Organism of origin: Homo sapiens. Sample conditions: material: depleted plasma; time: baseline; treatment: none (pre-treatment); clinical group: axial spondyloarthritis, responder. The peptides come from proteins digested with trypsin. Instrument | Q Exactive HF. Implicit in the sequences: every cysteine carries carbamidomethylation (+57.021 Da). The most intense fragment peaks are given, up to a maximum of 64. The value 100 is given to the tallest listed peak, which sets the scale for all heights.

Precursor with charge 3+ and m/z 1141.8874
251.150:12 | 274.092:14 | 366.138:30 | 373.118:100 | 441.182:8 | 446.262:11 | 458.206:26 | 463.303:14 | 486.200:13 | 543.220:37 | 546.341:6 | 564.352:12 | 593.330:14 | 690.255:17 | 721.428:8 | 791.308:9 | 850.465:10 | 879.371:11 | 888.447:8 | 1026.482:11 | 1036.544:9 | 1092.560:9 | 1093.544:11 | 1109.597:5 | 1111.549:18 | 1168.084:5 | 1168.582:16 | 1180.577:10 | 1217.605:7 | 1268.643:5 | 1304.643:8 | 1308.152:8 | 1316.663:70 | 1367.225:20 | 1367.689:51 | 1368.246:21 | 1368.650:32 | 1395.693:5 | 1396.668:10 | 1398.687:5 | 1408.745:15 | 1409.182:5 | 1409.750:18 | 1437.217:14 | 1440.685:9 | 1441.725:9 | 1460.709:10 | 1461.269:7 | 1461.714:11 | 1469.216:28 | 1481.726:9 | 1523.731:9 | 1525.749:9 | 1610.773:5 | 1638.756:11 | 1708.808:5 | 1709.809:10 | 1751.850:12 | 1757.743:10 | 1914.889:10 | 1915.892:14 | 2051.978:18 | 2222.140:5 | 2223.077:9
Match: QNM(+15.99)IGMTPTVIAVHYLDETEQWEKFGLEK (highly likely); QNMIGM(+15.99)TPTVIAVHYLDETEQWEKFGLEK (less likely)
Elemental formula: C153H235N37O48S2 | Calculated monoisotopic mass: 3422.6527 Da | Mass error: -3.6 ppm | From protein: Complement C3 (C3, P01024) | Organism: Homo sapiens | Observed mass: 3422.640 Da
Assignments (top candidate):
446.26: y4
593.33: y5
721.43: y6
850.47: y7
1036.54: y8
1523.73: y12
1638.76: y13
1751.85: y14
1914.89: y15
2051.98: y16
1026.48: y16++
1111.55: y18++
1168.08: y19++
1217.61: y20++
1316.66: y22++
1308.15: y22-NH3++
373.12: b3-NH3
486.20: b4-NH3
543.22: b5-NH3
1915.89: y15 M+1